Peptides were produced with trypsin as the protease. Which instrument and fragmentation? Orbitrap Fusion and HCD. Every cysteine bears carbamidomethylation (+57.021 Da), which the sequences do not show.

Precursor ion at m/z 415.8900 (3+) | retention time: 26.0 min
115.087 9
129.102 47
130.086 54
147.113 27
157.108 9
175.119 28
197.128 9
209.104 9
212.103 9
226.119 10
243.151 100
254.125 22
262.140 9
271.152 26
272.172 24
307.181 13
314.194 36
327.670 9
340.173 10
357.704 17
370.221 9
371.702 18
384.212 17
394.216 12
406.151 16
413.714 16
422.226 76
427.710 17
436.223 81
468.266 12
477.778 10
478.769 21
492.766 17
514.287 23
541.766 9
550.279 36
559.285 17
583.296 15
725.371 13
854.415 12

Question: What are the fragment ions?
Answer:
- y_1 +K, 147.113
- y_2 +D, 262.140
- b_2 +RN, 271.152
- b_3 +V, 370.221
- b_5++ +SR, 307.181
- b_6++ +E, 371.702
- b_7++ +E, 436.223
- b_8++ +L, 492.766
- b_9++ +D, 550.279
- y_1-H2O, 129.102
- y_1-NH3, 130.086
- b_2-NH3, 254.125
- b_6-NH3, 725.371
- b_7-NH3, 854.415
- b_7-NH3++, 427.710
- b_9-NH3++, 541.766

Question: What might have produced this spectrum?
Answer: RNVSREELDK, almost certain

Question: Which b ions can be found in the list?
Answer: b2, b3, b5, b6, b7, b8 and b9.